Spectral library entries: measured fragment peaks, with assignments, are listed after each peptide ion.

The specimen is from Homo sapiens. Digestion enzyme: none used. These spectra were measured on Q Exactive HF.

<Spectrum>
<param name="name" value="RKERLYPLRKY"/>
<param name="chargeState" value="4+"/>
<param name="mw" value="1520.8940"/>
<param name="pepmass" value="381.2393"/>
<peakList>
  <p Mz="1521.932" abundance="100" ann="prec"/>
  <p Mz="1504.912" abundance="25"/>
  <p Mz="1365.821" abundance="5" ann="y(10)"/>
  <p Mz="1358.874" abundance="88"/>
  <p Mz="1340.853" abundance="48" ann="b(10)"/>
  <p Mz="1230.773" abundance="71"/>
  <p Mz="1212.762" abundance="41" ann="b(9)"/>
  <p Mz="943.564" abundance="5" ann="b(7)"/>
  <p Mz="876.803" abundance="2"/>
  <p Mz="846.516" abundance="52" ann="b(6)"/>
  <p Mz="829.489" abundance="9" ann="b(6)-NH3"/>
  <p Mz="818.504" abundance="56" ann="a(6)"/>
  <p Mz="780.046" abundance="2"/>
  <p Mz="738.468" abundance="10"/>
  <p Mz="683.916" abundance="1"/>
  <p Mz="683.444" abundance="5" ann="b(5)"/>
  <p Mz="676.428" abundance="12" ann="y(5)"/>
  <p Mz="659.400" abundance="2" ann="y(5)-NH3"/>
  <p Mz="586.383" abundance="3"/>
  <p Mz="579.378" abundance="11" ann="y(4)"/>
  <p Mz="562.351" abundance="6" ann="y(4)-NH3"/>
  <p Mz="537.350" abundance="2"/>
  <p Mz="528.841" abundance="2" ann="b(8)^2+"/>
  <p Mz="513.368" abundance="2"/>
  <p Mz="506.328" abundance="2"/>
  <p Mz="495.357" abundance="3" ann="internal PLRK"/>
  <p Mz="472.293" abundance="2" ann="b(7)^2+"/>
  <p Mz="466.291" abundance="10" ann="y(3)"/>
  <p Mz="449.264" abundance="8" ann="y(3)-NH3"/>
  <p Mz="441.952" abundance="3"/>
  <p Mz="432.953" abundance="2"/>
  <p Mz="410.600" abundance="10"/>
  <p Mz="409.764" abundance="33"/>
  <p Mz="401.251" abundance="9"/>
  <p Mz="354.048" abundance="1"/>
  <p Mz="341.734" abundance="3"/>
  <p Mz="340.471" abundance="2"/>
  <p Mz="338.718" abundance="2" ann="y(5)^2+"/>
  <p Mz="328.227" abundance="6"/>
  <p Mz="319.714" abundance="3"/>
  <p Mz="307.454" abundance="1"/>
  <p Mz="305.859" abundance="6"/>
  <p Mz="293.152" abundance="2" ann="y(2)-NH3"/>
  <p Mz="293.134" abundance="2"/>
  <p Mz="285.680" abundance="8" ann="b(4)^2+"/>
  <p Mz="285.206" abundance="4" ann="b(2)"/>
  <p Mz="277.166" abundance="2" ann="b(4)-NH3^2+"/>
  <p Mz="268.178" abundance="3" ann="b(2)-NH3"/>
  <p Mz="258.159" abundance="1"/>
  <p Mz="253.822" abundance="2"/>
  <p Mz="253.166" abundance="1"/>
  <p Mz="249.163" abundance="2"/>
  <p Mz="233.011" abundance="14"/>
  <p Mz="226.154" abundance="2" ann="y(5)^3+"/>
  <p Mz="223.154" abundance="1"/>
  <p Mz="219.149" abundance="2"/>
  <p Mz="201.122" abundance="5"/>
  <p Mz="187.142" abundance="2"/>
  <p Mz="182.079" abundance="9" ann="y(1)"/>
  <p Mz="173.127" abundance="18"/>
  <p Mz="165.053" abundance="8"/>
  <p Mz="159.313" abundance="1"/>
  <p Mz="159.090" abundance="2"/>
  <p Mz="157.132" abundance="2"/>
  <p Mz="147.111" abundance="7"/>
  <p Mz="147.043" abundance="1"/>
  <p Mz="136.074" abundance="62" ann="immonium Y"/>
  <p Mz="132.101" abundance="2"/>
  <p Mz="130.085" abundance="6"/>
  <p Mz="129.101" abundance="20"/>
  <p Mz="120.080" abundance="6"/>
  <p Mz="119.048" abundance="6"/>
  <p Mz="115.086" abundance="3"/>
  <p Mz="112.086" abundance="6" ann="immonium R-NH3"/>
  <p Mz="110.071" abundance="13"/>
  <p Mz="107.049" abundance="1"/>
</peakList>
</Spectrum>
Confidence: 99%

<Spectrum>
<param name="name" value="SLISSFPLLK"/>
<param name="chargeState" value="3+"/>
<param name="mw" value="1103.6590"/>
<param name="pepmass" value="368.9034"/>
<peakList>
  <p Mz="791.476" abundance="100" ann="y(7)"/>
  <p Mz="774.453" abundance="12" ann="y(7)-NH3"/>
  <p Mz="664.095" abundance="8"/>
  <p Mz="663.385" abundance="10"/>
  <p Mz="644.411" abundance="11"/>
  <p Mz="589.991" abundance="8"/>
  <p Mz="545.873" abundance="7"/>
  <p Mz="503.320" abundance="8"/>
  <p Mz="488.284" abundance="7" ann="b(5)"/>
  <p Mz="452.791" abundance="12" ann="y(8)^2+"/>
  <p Mz="396.248" abundance="12" ann="y(7)^2+"/>
  <p Mz="352.180" abundance="10"/>
  <p Mz="327.089" abundance="22"/>
  <p Mz="257.199" abundance="50"/>
  <p Mz="251.156" abundance="6"/>
  <p Mz="239.497" abundance="5"/>
  <p Mz="233.169" abundance="7"/>
  <p Mz="209.817" abundance="6"/>
  <p Mz="207.590" abundance="4"/>
  <p Mz="201.125" abundance="7" ann="b(2)"/>
  <p Mz="188.072" abundance="40"/>
  <p Mz="187.146" abundance="65" ann="y(3)^2+"/>
  <p Mz="173.130" abundance="22" ann="a(2)"/>
  <p Mz="162.497" abundance="5"/>
  <p Mz="159.093" abundance="17"/>
  <p Mz="149.098" abundance="4"/>
  <p Mz="147.114" abundance="23" ann="y(1)"/>
  <p Mz="146.831" abundance="4"/>
  <p Mz="140.144" abundance="41"/>
  <p Mz="136.077" abundance="9"/>
  <p Mz="134.502" abundance="5"/>
  <p Mz="130.088" abundance="5" ann="y(1)-NH3"/>
  <p Mz="130.066" abundance="9"/>
  <p Mz="128.108" abundance="7"/>
  <p Mz="125.992" abundance="5"/>
  <p Mz="123.081" abundance="9"/>
  <p Mz="123.028" abundance="8"/>
  <p Mz="121.118" abundance="4"/>
  <p Mz="120.082" abundance="33" ann="immonium F"/>
  <p Mz="110.073" abundance="34"/>
  <p Mz="105.171" abundance="6"/>
  <p Mz="105.025" abundance="5"/>
  <p Mz="104.054" abundance="7"/>
  <p Mz="101.072" abundance="9"/>
  <p Mz="100.113" abundance="6"/>
  <p Mz="90.949" abundance="5"/>
  <p Mz="87.057" abundance="6"/>
  <p Mz="86.098" abundance="72" ann="immonium L/I"/>
  <p Mz="84.082" abundance="53" ann="immonium K-NH3"/>
  <p Mz="84.046" abundance="6"/>
  <p Mz="83.099" abundance="5"/>
</peakList>
</Spectrum>
Confidence: 95%

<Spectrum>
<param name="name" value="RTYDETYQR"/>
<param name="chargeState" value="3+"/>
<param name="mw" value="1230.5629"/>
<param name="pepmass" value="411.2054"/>
<peakList>
  <p Mz="1399.855" abundance="19"/>
  <p Mz="1278.567" abundance="6"/>
  <p Mz="1034.091" abundance="5"/>
  <p Mz="748.338" abundance="5" ann="b(6)-H2O"/>
  <p Mz="678.332" abundance="8" ann="y(5)-H2O"/>
  <p Mz="665.304" abundance="23" ann="b(5)"/>
  <p Mz="637.311" abundance="6" ann="a(5)"/>
  <p Mz="581.021" abundance="4"/>
  <p Mz="567.305" abundance="17" ann="y(4)"/>
  <p Mz="536.264" abundance="50" ann="b(4)"/>
  <p Mz="517.326" abundance="4"/>
  <p Mz="515.284" abundance="4"/>
  <p Mz="507.561" abundance="4"/>
  <p Mz="466.256" abundance="44" ann="y(3)"/>
  <p Mz="464.277" abundance="6"/>
  <p Mz="464.097" abundance="4"/>
  <p Mz="461.612" abundance="4"/>
  <p Mz="434.267" abundance="4"/>
  <p Mz="421.230" abundance="16" ann="b(3)"/>
  <p Mz="406.742" abundance="4"/>
  <p Mz="393.232" abundance="5" ann="a(3)"/>
  <p Mz="361.226" abundance="4"/>
  <p Mz="303.182" abundance="25" ann="y(2)"/>
  <p Mz="286.154" abundance="11" ann="y(2)-NH3"/>
  <p Mz="264.036" abundance="3"/>
  <p Mz="258.158" abundance="12" ann="b(2)"/>
  <p Mz="255.965" abundance="6"/>
  <p Mz="237.123" abundance="4"/>
  <p Mz="227.113" abundance="4"/>
  <p Mz="227.102" abundance="5"/>
  <p Mz="226.154" abundance="6"/>
  <p Mz="181.059" abundance="4"/>
  <p Mz="175.117" abundance="23" ann="y(1)"/>
  <p Mz="166.060" abundance="3"/>
  <p Mz="162.053" abundance="3"/>
  <p Mz="159.090" abundance="4"/>
  <p Mz="147.111" abundance="4"/>
  <p Mz="147.043" abundance="3"/>
  <p Mz="143.215" abundance="3"/>
  <p Mz="143.116" abundance="11"/>
  <p Mz="136.075" abundance="67" ann="immonium Y"/>
  <p Mz="130.085" abundance="11"/>
  <p Mz="130.049" abundance="4"/>
  <p Mz="129.101" abundance="100"/>
  <p Mz="127.026" abundance="2"/>
  <p Mz="120.080" abundance="3"/>
  <p Mz="119.838" abundance="3"/>
  <p Mz="119.659" abundance="3"/>
  <p Mz="119.048" abundance="4"/>
  <p Mz="115.086" abundance="6"/>
  <p Mz="113.247" abundance="2"/>
  <p Mz="112.086" abundance="10"/>
  <p Mz="111.440" abundance="3"/>
  <p Mz="110.071" abundance="27"/>
  <p Mz="109.864" abundance="3"/>
  <p Mz="102.054" abundance="25"/>
  <p Mz="101.070" abundance="5"/>
  <p Mz="97.039" abundance="3"/>
  <p Mz="91.541" abundance="3"/>
  <p Mz="88.039" abundance="13" ann="immonium D"/>
  <p Mz="86.096" abundance="26"/>
</peakList>
</Spectrum>
Confidence: 99%